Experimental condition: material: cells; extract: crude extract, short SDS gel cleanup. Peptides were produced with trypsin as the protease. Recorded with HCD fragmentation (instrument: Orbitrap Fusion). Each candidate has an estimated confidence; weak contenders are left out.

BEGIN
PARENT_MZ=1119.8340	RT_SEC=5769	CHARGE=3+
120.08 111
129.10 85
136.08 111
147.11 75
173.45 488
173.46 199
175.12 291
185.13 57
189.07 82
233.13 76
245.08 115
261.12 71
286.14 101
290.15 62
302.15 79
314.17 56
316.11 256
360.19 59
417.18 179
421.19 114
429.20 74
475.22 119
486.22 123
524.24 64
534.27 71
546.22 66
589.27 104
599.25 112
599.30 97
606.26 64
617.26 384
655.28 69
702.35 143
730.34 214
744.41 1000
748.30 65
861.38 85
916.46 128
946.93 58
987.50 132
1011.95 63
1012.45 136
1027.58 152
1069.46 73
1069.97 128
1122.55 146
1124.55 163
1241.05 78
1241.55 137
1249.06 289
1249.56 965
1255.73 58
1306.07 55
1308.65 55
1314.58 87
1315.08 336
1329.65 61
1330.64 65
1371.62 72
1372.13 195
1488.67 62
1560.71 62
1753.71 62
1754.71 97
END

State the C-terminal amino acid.
Arginine, i.e. R.

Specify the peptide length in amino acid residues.
30 residues long.

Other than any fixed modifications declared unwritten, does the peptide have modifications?
Yes, namely carbamidomethylation on C18.

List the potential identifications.
MGLDEAIMPYVDMANFAC(cam)GFHAGDPLIMDR (prob. 99%)

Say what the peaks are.
744.41: y6, 617.26: b6, 175.12: y1, 1249.06: y22++, 316.11: internal-DEA, 730.34: b7, 417.18: b4, 1124.55: y10, 702.35: a7, 1012.45: y18++ 13C, 987.50: y9, 916.46: y8, 1069.97: y19++ 13C, 475.22: internal-PYVD, 245.08: internal-DE, 421.19: y3, 599.25: b6-H2O, 120.08: F immonium, 136.08: Y immonium, 589.27: a6, 286.14: internal-GLD, 1314.58: y23++, 861.38: b8, 189.07: b2, 302.15: b3, 233.13: internal-PY-CO, 429.20: internal-LDEA, 1069.46: y19++, 534.27: y4, 261.12: internal-PY, 546.22: b5, 606.26: internal-PYVDM, 1011.95: y18++, 1488.67: y13, 290.15: y2, 360.19: internal-PYV, 185.13: internal-AI, 314.17: internal-EAI, 1306.07: y23-NH3++

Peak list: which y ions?
y1, y2, y3, y4, y6, y8, y9, y10, y13, y18, y19, y22 and y23.

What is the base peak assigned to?
Peak m/z 744.41 -> y6: the last 6 residues (PLIMDR), charge 1+.